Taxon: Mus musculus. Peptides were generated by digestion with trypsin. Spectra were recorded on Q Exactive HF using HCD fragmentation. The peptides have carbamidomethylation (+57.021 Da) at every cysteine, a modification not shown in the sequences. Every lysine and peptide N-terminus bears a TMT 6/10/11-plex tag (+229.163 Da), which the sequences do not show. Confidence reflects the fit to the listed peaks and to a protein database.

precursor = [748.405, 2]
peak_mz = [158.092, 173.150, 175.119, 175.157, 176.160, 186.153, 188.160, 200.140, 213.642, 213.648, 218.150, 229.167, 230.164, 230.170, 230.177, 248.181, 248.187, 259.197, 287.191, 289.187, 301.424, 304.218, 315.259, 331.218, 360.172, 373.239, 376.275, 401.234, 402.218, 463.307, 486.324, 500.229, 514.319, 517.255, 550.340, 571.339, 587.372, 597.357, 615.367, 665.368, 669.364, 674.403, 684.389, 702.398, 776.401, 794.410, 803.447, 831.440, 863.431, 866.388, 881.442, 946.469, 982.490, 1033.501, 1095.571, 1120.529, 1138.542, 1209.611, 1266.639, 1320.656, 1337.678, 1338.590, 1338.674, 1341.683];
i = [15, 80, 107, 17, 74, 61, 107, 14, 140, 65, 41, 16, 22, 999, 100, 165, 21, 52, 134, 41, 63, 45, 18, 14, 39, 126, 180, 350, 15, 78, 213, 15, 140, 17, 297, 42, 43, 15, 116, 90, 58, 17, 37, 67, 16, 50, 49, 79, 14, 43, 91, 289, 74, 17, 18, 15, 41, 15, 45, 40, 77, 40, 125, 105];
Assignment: GNLTSEDSSK
Confidence in the match: 99%
PTMs: only the fixed ones; Chemical formula: C56[13C]8H108N14[15N]2O24; Calculated monoisotopic mass: 1494.7931 Da; Backbone bonds with an ion: 9 of 9; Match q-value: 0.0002; Order not shown by the fragments: none
Ions assigned: 230.170: whole tag | 259.197: a_1 | 287.191: b_1 | 373.239: a_2 | 376.275: y_1 | 401.234: b_2 | 463.307: y_2 | 486.324: a_3 | 514.319: b_3 | 550.340: y_3 | 587.372: a_4 | 597.357: b_4-H2O | 615.367: b_4 | 665.368: y_4 | 674.403: a_5 | 684.389: b_5-H2O | 702.398: b_5 | 776.401: y_5-H2O | 794.410: y_5 | 803.447: a_6 | 831.440: b_6 | 863.431: y_6-H2O | 881.442: y_6 | 946.469: b_7 | 982.490: y_7 | 1033.501: b_8 | 1095.571: y_8 | 1120.529: b_9 | 1209.611: y_9